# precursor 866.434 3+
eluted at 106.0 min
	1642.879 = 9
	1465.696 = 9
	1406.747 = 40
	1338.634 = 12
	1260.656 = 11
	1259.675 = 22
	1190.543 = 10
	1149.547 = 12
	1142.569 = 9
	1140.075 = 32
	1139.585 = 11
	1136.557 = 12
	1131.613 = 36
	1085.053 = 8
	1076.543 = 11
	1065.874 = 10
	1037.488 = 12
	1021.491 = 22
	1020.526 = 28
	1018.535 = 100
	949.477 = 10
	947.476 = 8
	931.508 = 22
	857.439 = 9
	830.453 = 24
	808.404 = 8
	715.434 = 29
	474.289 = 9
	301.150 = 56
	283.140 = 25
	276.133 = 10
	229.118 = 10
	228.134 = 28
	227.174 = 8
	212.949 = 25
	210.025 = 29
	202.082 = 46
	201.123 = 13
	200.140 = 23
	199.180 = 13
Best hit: NSVQQFYSHVFQISTDLQDLVK isolated at M+1
Certainty: 70%
Alternative assignments: NSVQQ[+0.9840]FYSHVFQISTDLQDLVK - 15%; NSVQ[+0.9840]QFYSHVFQISTDLQDLVK - 5%
Protein's organism: Homo sapiens
Assignments (first sequence): 474.289 y4 | 715.434 y6 | 830.453 y7 | 931.508 y8 | 1018.535 y9 | 1131.613 y10 | 1259.675 y11 | 1406.747 y12 | 1642.879 y14 | 1020.526 y17++ | 202.082 b2 | 301.150 b3 | 1190.543 b10 | 1465.696 b12 | 1139.585 y19-H2O++ | 1140.075 y19-NH3++ | 283.140 b3-H2O | 200.140 VQ-CO internal | 201.123 IS internal | 228.134 VQ internal | 229.118 DL internal | 276.133 QF internal

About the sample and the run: The sample under study is from Homo sapiens. Sample details: material: lung tissue; clinical group: lung adenocarcinoma tumor; method: nanoLC-MS/MS, Q Exactive Plus, data-dependent, label-free. Protein digestion was performed with trypsin. Peptide fragmentation: HCD.